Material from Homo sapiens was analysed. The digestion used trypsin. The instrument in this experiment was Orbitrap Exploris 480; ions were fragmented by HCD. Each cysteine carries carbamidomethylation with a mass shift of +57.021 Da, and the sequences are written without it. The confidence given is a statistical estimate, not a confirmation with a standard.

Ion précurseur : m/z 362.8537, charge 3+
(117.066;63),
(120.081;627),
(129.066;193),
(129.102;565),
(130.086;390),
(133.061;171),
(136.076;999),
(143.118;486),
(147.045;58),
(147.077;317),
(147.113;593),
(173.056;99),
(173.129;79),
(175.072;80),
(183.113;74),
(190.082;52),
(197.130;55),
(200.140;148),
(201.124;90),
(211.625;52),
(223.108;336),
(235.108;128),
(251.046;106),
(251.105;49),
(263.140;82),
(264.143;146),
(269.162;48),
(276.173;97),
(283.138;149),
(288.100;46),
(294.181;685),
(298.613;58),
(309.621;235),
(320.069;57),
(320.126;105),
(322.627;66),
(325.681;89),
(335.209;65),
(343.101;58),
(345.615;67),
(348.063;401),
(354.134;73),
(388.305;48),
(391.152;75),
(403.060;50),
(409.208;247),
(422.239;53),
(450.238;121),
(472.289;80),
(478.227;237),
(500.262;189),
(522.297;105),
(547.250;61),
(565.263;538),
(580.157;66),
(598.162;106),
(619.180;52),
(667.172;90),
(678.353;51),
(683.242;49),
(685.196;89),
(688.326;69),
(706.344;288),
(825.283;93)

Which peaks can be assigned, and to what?
F immonium: 120.081
y(1)-H2O+: 129.102
y(1)-NH3+: 130.086
Y immonium: 136.076
y(1)+: 147.113
a(2)+: 223.108
b(2)+: 251.105
b(5)++: 283.138
y(3)+: 409.208
y(8)++: 500.262
y(4)+: 522.297
b(5)-H2O+: 547.250
b(5)+: 565.263
b(6)+: 678.353

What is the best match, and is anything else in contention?
SYKGELFDK
Match confidence: 95%
Alternative assignments: SYKGELDFK - 5%
These differ by one swap of neighbours.

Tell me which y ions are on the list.
y1, y3, y4 and y8.

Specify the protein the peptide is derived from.
Myogenesis-regulating glycosidase (MYORG, Q6NSJ0), residues 684 to 692.

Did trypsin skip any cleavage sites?
Missed sites: 1, after K3.

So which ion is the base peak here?
At m/z 136.076: Y immonium, corresponding to the immonium ion of tyrosine.